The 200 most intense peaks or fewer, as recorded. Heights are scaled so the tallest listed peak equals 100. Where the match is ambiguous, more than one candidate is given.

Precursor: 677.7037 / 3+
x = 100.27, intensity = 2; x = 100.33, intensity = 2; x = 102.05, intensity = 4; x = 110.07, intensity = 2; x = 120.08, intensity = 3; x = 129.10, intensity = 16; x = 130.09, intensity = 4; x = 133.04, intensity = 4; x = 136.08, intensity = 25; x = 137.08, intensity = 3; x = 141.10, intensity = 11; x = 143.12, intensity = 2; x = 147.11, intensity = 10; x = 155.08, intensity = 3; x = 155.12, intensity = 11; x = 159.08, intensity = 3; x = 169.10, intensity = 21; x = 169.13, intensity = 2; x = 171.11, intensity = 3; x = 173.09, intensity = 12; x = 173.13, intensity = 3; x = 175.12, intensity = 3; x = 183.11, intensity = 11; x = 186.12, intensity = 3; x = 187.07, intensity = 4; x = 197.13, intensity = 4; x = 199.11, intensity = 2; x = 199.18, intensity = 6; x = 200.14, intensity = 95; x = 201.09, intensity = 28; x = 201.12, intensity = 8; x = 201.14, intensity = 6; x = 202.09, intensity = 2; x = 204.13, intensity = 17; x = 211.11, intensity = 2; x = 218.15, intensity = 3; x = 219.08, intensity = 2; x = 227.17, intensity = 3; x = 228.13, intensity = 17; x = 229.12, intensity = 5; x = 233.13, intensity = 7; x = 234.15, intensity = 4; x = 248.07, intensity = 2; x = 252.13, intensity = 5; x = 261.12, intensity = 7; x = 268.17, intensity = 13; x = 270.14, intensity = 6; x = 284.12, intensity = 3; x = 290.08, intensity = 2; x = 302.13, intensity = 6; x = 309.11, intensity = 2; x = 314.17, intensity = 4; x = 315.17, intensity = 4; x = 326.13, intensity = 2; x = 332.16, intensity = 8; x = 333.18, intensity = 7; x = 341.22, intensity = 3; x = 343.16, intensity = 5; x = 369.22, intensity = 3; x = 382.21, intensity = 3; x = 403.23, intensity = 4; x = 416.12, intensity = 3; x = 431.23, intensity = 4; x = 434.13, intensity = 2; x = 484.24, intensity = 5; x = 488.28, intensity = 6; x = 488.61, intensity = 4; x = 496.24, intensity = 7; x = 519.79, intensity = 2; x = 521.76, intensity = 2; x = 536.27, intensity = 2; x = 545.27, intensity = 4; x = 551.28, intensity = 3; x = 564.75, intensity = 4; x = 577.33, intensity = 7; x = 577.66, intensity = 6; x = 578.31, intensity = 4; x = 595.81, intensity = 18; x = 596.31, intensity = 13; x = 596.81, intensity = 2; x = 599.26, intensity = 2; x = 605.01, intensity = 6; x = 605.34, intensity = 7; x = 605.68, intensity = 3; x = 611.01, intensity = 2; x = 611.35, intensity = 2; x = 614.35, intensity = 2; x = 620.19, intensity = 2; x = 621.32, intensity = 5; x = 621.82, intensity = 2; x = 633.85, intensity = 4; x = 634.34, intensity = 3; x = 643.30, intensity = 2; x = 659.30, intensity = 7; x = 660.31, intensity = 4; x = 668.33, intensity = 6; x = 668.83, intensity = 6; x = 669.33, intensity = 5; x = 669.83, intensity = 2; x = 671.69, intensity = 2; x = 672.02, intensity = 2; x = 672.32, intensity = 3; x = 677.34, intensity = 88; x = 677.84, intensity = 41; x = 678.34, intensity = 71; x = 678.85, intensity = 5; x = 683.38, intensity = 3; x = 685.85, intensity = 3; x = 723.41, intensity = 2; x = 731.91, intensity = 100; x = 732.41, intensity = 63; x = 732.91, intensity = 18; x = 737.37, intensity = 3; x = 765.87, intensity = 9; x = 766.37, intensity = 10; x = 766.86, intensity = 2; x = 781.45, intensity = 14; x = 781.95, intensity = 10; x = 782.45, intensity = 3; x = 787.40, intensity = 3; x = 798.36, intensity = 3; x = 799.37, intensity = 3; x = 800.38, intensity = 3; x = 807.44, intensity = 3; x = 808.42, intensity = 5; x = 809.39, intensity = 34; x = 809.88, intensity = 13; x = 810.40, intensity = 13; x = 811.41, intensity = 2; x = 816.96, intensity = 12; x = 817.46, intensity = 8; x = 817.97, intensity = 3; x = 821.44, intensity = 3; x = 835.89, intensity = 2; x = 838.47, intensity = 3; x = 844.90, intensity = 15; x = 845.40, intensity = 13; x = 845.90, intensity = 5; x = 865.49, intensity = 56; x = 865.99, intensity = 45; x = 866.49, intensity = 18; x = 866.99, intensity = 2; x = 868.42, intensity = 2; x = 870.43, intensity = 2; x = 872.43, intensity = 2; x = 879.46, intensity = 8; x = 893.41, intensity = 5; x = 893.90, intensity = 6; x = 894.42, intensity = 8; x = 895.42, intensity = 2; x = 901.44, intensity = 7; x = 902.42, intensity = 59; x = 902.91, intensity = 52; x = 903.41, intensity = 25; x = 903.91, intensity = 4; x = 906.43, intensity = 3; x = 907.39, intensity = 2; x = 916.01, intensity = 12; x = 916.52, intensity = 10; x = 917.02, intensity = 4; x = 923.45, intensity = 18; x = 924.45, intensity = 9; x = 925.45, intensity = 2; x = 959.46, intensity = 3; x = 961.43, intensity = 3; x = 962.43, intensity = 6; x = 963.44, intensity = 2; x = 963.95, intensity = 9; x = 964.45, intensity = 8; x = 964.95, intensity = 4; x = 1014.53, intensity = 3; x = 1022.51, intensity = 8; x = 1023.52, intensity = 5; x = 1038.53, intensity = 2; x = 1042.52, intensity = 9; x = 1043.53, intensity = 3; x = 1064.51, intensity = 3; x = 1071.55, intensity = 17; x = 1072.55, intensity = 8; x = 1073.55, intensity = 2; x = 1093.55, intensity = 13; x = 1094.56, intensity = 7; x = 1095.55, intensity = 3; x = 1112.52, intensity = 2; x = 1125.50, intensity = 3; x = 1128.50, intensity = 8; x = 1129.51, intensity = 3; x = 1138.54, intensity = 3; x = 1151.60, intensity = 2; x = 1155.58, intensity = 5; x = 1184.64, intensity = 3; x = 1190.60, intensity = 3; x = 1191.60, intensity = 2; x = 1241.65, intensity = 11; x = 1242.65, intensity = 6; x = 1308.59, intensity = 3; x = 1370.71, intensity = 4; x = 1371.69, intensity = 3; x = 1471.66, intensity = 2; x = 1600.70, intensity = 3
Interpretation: AETPAVPVVESIPANQRPR
ID confidence: 0.99
PTMs: none | Formula: C88H147N27O28 | Monoisotopic mass: 2030.0909 Da | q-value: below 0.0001 | Protein: Transcription termination factor Rho (rho, A0A4Q5HGU7) | Taxon: Bacteroides intestinalis | Measured neutral mass: 2030.089 Da | Order not shown by the fragments: A1-E2, V9-E10, S11-I12, P13-P18
Labelled peaks:
- Imm-E, 102.05
- a2, 173.09
- y1, 175.12
- b2, 201.09
- b2 13C, 202.09
- int TPA-H2O, 252.13
- int PAV, 268.17
- int TPA, 270.14
- b3, 302.13
- y9++, 519.79
- b6-H2O, 551.28
- y16+++, 577.33
- y16+++ 13C, 577.66
- y17+++, 611.01
- y11++, 633.85
- y11++ 13C, 634.34
- y12++, 683.38
- y13++, 731.91
- y13++ 13C, 732.41
- y13++ 13C2, 732.91
- y14++, 781.45
- y14++ 13C, 781.95
- y14++ 13C2, 782.45
- y15++, 816.96
- y15++ 13C, 817.46
- y15++ 13C2, 817.97
- y7-NH3, 821.44
- y7, 838.47
- y16++, 865.49
- y16++ 13C, 865.99
- y16++ 13C2, 866.49
- y16++ 13C3, 866.99
- y17++, 916.01
- y17++ 13C, 916.52
- y17++ 13C2, 917.02
Likely also present: YPAVNPIDSYSK (2+), giving y1 147.11, y2 234.15, b2 261.12, b3 332.16, b4 431.23, y4 484.24, b5 545.27, y5 599.26, b8 870.43, y8 923.45, y9 1022.51, y10 1093.55, y11 1190.60

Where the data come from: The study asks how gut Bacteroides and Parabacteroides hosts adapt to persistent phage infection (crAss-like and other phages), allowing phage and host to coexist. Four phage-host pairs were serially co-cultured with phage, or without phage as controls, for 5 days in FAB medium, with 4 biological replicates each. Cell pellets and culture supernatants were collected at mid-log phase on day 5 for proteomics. Protein cleavage by trypsin. Setup: Orbitrap Exploris 480, HCD.